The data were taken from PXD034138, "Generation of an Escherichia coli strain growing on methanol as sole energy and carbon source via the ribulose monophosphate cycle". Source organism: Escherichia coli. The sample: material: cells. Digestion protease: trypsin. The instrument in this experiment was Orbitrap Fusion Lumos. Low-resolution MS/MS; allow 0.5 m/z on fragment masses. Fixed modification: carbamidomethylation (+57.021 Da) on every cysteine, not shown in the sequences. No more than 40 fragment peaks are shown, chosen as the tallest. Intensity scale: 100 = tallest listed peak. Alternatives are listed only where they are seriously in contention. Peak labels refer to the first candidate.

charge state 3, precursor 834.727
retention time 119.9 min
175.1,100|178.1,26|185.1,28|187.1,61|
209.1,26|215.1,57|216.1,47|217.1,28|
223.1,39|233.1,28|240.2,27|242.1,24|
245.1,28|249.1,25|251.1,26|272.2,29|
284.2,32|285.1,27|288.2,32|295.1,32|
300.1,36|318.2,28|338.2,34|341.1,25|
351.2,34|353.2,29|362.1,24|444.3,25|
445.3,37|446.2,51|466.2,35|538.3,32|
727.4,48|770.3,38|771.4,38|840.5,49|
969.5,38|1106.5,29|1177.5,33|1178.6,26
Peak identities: 175.1 y1; 223.1 a2; 233.1 b2-18; 251.1 b2; 338.2 a3; 727.4 y6; 840.5 y7; 969.5 y8; 1106.5 y9; 1177.5 y10; 1178.6 y10 13C
Best candidate: YSDNESQLASVMAHEISHVTQR
Conf.: probable, 90%
Next best: n/a
Modifications: none
Matched intensity: 32%
Backbone bonds with an ion: 7 of 21
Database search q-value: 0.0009
Organism: Escherichia coli
Measured neutral mass: 2501.159 Da
Stretches of unproven order: Y1-S2, D3-M12, S17-Q21